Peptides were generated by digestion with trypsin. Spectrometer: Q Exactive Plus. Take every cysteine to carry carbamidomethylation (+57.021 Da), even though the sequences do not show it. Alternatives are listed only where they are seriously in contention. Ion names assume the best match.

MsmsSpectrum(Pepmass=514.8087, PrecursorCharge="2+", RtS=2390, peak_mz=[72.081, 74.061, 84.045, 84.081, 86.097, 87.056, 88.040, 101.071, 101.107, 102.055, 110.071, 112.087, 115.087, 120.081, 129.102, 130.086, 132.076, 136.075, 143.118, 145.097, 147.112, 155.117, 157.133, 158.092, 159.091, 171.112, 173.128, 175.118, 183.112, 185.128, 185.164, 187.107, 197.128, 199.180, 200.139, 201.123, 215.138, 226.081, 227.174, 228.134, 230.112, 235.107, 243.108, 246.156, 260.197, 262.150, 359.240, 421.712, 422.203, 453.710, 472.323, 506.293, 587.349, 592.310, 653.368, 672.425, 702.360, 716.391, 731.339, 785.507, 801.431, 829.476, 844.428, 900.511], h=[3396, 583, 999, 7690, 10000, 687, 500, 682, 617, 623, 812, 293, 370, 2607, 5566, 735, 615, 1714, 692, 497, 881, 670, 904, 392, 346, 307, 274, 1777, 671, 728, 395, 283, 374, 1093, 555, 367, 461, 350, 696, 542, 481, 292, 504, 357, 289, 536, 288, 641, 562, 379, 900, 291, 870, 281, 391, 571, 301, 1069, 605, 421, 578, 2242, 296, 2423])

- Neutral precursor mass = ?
  1027.603 Da, obtained as 2 × (m/z − 1.00728).

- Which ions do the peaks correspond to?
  {"y2+ +RA": 246.156, "y3+ +L": 359.240, "y4+ +L": 472.323, "y5+ +D": 587.349, "y6+ +E": 716.391, "y7+ +L": 829.476, "y8+ +A": 900.511, "b2+ +KA": 200.139, "b2-NH3+": 183.112, "a1+": 101.107, "precursor-NH3++": 506.293, "immonium E-H2O": 84.045, "immonium K-NH3": 84.081, "immonium L/I": 86.097, "immonium D": 88.040, "immonium E": 102.055, "immonium R-NH3": 112.087}

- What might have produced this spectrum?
  KALEDLLRA
Probability correct: 99%

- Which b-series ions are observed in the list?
  b2.

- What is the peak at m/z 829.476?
  The peak at m/z 829.476 comes from y7+, that is, the last 7 residues (LEDLLRA), charge 1+.

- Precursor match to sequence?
  That is an error of +0.2 ppm, since the calculated m/z is 514.8086.